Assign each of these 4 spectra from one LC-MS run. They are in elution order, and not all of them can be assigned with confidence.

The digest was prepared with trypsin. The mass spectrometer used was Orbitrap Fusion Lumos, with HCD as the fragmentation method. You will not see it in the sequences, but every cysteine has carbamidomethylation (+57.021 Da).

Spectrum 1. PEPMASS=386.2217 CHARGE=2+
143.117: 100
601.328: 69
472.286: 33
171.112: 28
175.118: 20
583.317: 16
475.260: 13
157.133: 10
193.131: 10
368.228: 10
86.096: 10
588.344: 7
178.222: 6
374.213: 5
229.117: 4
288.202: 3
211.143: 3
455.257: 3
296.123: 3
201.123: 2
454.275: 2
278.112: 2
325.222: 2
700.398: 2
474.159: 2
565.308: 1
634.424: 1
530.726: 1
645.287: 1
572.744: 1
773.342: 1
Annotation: {"86.10": "immonium L/I", "143.12": "a(2)", "171.11": "b(2)", "175.12": "y(1)", "201.12": "internal VE-CO", "211.14": "internal PL", "229.12": "internal VE", "288.20": "y(2)", "368.23": "y(3)-NH3", "454.28": "y(4)-H2O", "455.26": "y(4)-NH3", "472.29": "y(4)", "583.32": "y(5)-H2O", "601.33": "y(5)", "700.40": "y(6)"}
Proposed peptide: AVESPLR
Chance of being right: 85%
Modified residues: none; Calculated monoisotopic mass: 770.4287 Da; Precursor mass error: +0.3 ppm; Order not shown by the fragments: S4-P5

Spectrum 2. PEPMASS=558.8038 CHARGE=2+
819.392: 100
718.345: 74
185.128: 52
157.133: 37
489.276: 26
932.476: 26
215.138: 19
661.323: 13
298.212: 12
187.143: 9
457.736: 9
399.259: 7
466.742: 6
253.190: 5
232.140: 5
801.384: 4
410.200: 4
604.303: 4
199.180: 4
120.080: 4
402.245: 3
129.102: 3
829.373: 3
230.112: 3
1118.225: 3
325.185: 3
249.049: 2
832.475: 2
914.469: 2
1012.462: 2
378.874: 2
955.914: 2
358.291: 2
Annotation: none
Proposed peptide: no peptide assigned

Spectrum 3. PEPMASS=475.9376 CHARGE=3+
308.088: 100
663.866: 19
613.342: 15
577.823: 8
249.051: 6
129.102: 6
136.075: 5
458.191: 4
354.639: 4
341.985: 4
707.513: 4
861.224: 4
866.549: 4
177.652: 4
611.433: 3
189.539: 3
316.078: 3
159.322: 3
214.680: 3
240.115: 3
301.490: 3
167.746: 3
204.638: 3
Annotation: {"577.82": "b(12)^2", "613.34": "y(12)^2", "663.87": "y(13)^2"}
Proposed peptide: VTALRLPGGASMPR
Chance of being right: 60%

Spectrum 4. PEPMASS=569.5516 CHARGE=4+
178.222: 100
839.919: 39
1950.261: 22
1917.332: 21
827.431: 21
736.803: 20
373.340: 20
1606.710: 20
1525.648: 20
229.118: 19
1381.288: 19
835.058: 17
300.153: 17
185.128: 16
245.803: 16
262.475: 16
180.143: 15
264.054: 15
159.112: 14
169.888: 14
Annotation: {"185.13": "b(2)", "300.15": "b(3)", "827.43": "b(14)^2"}
Proposed peptide: ALDLWRDHPGLLEHYQRR
Chance of being right: 45%